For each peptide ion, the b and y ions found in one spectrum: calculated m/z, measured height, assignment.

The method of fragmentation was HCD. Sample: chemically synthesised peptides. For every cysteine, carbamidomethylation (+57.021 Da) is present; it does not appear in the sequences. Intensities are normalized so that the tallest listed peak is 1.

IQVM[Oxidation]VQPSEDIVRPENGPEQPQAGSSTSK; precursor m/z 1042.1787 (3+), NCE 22
242.150 Th, 0.43 = b2
341.218 Th, 0.21 = b3
488.254 Th, 0.14 = b4
587.322 Th, 0.29 = b5
715.381 Th, 0.36 = b6
862.427 Th, 0.07 = y9
885.424 Th, 0.14 = y17^2
1205.578 Th, 1.00 = y23^2
1269.607 Th, 0.29 = y24^2
1319.141 Th, 0.21 = y25^2
1392.659 Th, 0.21 = y26^2
1442.193 Th, 0.29 = y27^2

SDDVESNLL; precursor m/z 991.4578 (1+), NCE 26
245.186 Th, 0.05 = y2
318.093 Th, 0.26 = b3
359.229 Th, 0.03 = y3
417.162 Th, 0.25 = b4
446.261 Th, 0.05 = y4
546.204 Th, 0.35 = b5
575.304 Th, 0.07 = y5
633.236 Th, 0.14 = b6
747.279 Th, 0.27 = b7
860.363 Th, 1.00 = b8

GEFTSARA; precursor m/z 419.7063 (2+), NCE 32
187.071 Th, 0.27 = b2
246.156 Th, 0.04 = y2
253.140 Th, 0.02 = y5^2
317.193 Th, 0.12 = y3
334.140 Th, 0.02 = b3
375.182 Th, 0.01 = b7^2
404.225 Th, 0.65 = y4
505.273 Th, 1.00 = y5
652.341 Th, 0.82 = y6

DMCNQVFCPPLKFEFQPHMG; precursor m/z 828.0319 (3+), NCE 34
207.080 Th, 0.03 = y2
247.075 Th, 0.20 = b2
344.139 Th, 0.20 = y3
407.105 Th, 0.27 = b3
423.184 Th, 0.04 = y7^2
441.191 Th, 0.74 = y4
521.148 Th, 0.10 = b4
560.766 Th, 0.04 = y9^2
569.250 Th, 0.04 = y5
649.207 Th, 0.12 = b5
665.834 Th, 0.08 = y11^2
714.361 Th, 1.00 = y12^2
716.318 Th, 0.07 = y6
748.275 Th, 0.04 = b6
794.376 Th, 0.18 = y13^2
845.361 Th, 0.04 = y7
867.910 Th, 0.23 = y14^2
917.444 Th, 0.15 = y15^2
981.474 Th, 0.03 = y16^2
992.429 Th, 0.11 = y8
1120.524 Th, 0.08 = y9
1330.661 Th, 0.06 = y11
1427.714 Th, 0.11 = y12

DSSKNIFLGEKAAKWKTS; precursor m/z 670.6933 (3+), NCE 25
106.050 Th, 0.17 = y1
203.066 Th, 0.17 = b2
207.098 Th, 0.44 = y2
335.193 Th, 0.22 = y3
396.224 Th, 0.22 = y7^2
418.193 Th, 0.11 = b4
460.272 Th, 0.39 = y8^2
521.272 Th, 0.28 = y4
553.304 Th, 0.22 = y10^2
609.846 Th, 0.11 = y11^2
645.320 Th, 0.39 = b6
645.838 Th, 0.33 = b12^2
681.357 Th, 0.22 = b13^2
683.380 Th, 0.33 = y12^2
720.404 Th, 0.56 = y6
739.922 Th, 0.22 = y13^2
745.404 Th, 0.39 = b14^2
791.441 Th, 0.50 = y7
796.943 Th, 1.00 = y14^2
838.444 Th, 0.39 = b15^2
860.991 Th, 0.28 = y15^2
902.491 Th, 0.72 = b16^2
904.507 Th, 0.33 = y16^2
905.473 Th, 0.22 = b8
919.536 Th, 0.11 = y8
1105.600 Th, 0.11 = y10

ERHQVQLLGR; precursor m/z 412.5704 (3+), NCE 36
173.116 Th, 0.01 = y3^2
175.119 Th, 0.48 = y1
212.109 Th, 0.13 = b3^2
232.140 Th, 0.47 = y2
276.138 Th, 0.59 = b4^2
286.151 Th, 0.65 = b2
325.672 Th, 0.15 = b5^2
345.224 Th, 0.79 = y3
389.701 Th, 0.10 = b6^2
423.210 Th, 1.00 = b3
458.309 Th, 0.97 = y4
551.268 Th, 0.69 = b4
586.367 Th, 0.69 = y5
650.337 Th, 0.25 = b5
685.436 Th, 0.21 = y6
778.395 Th, 0.09 = b6
813.494 Th, 0.05 = y7

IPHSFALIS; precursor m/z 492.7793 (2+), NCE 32
106.050 Th, 0.25 = y1
110.071 Th, 0.06 = Imm-H
219.134 Th, 0.16 = y2
348.203 Th, 0.05 = b3
435.235 Th, 0.05 = b4
582.303 Th, 0.05 = b5
653.341 Th, 1.00 = b6
766.425 Th, 0.89 = b7
879.509 Th, 0.03 = b8

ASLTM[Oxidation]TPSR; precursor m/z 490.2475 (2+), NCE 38
159.076 Th, 0.25 = b2
175.119 Th, 0.25 = y1
262.151 Th, 0.04 = y2
354.671 Th, 0.13 = y6^2
359.204 Th, 0.47 = y3
373.208 Th, 0.06 = b4
460.251 Th, 0.58 = y4
607.287 Th, 0.61 = y5
621.291 Th, 0.04 = b6
708.334 Th, 1.00 = y6
821.419 Th, 0.17 = y7
908.451 Th, 0.06 = y8

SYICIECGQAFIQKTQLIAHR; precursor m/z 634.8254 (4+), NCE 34
175.119 Th, 0.80 = y1
251.103 Th, 0.88 = b2
312.178 Th, 0.14 = y2
364.187 Th, 0.26 = b3
383.215 Th, 0.58 = y3
483.796 Th, 0.22 = y8^2
524.217 Th, 0.20 = b4
547.825 Th, 0.33 = y9^2
604.367 Th, 0.32 = y10^2
609.383 Th, 0.28 = y5
637.301 Th, 0.09 = b5
677.901 Th, 0.57 = y11^2
713.420 Th, 0.56 = y12^2
725.038 Th, 0.08 = y18^3
805.960 Th, 0.40 = y14^2
838.489 Th, 1.00 = y7
885.975 Th, 0.40 = y15^2
950.497 Th, 0.42 = y16^2
966.584 Th, 0.40 = y8
1007.039 Th, 0.22 = y17^2
1094.643 Th, 0.35 = y9
1207.727 Th, 0.12 = y10
1354.795 Th, 0.10 = y11

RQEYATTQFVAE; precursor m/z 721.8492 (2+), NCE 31
148.060 Th, 0.27 = y1
219.098 Th, 0.43 = y2
318.166 Th, 0.05 = y3
375.182 Th, 0.09 = b6^2
414.210 Th, 0.05 = b3
425.706 Th, 0.04 = b7^2
489.736 Th, 0.19 = b8^2
563.270 Th, 0.38 = b9^2
577.273 Th, 0.08 = b4
612.804 Th, 0.05 = b10^2
648.310 Th, 0.19 = b5
749.358 Th, 0.29 = b6
850.405 Th, 0.15 = b7
978.464 Th, 1.00 = b8
1125.532 Th, 0.64 = b9
1224.601 Th, 0.28 = b10

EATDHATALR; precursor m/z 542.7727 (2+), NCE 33
175.119 Th, 0.41 = y1
201.087 Th, 0.24 = b2
334.696 Th, 0.91 = y6^2
359.240 Th, 0.21 = y3
392.209 Th, 0.23 = y7^2
442.733 Th, 0.73 = y8^2
460.288 Th, 0.57 = y4
478.251 Th, 0.46 = y9^2
531.325 Th, 1.00 = y5
554.221 Th, 0.14 = b5
625.258 Th, 0.09 = b6
668.384 Th, 0.67 = y6
783.411 Th, 0.38 = y7
797.342 Th, 0.07 = b8
884.458 Th, 0.38 = y8

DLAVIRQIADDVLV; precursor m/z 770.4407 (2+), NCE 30
118.086 Th, 0.05 = y1
229.118 Th, 0.44 = b2
231.170 Th, 0.76 = y2
300.155 Th, 0.63 = b3
330.239 Th, 0.01 = y3
398.737 Th, 0.04 = b7^2
399.224 Th, 0.27 = b4
455.279 Th, 0.06 = b8^2
490.798 Th, 0.08 = b9^2
512.308 Th, 0.05 = b5
548.311 Th, 0.03 = b10^2
605.825 Th, 0.11 = b11^2
668.409 Th, 0.07 = b6
796.468 Th, 0.11 = b7
909.552 Th, 0.21 = b8
980.589 Th, 0.11 = b9
1028.573 Th, 0.03 = y9
1095.616 Th, 0.13 = b10
1141.658 Th, 0.04 = y10
1210.643 Th, 1.00 = b11
1240.726 Th, 0.02 = y11
1309.711 Th, 0.50 = b12
1422.795 Th, 0.02 = b13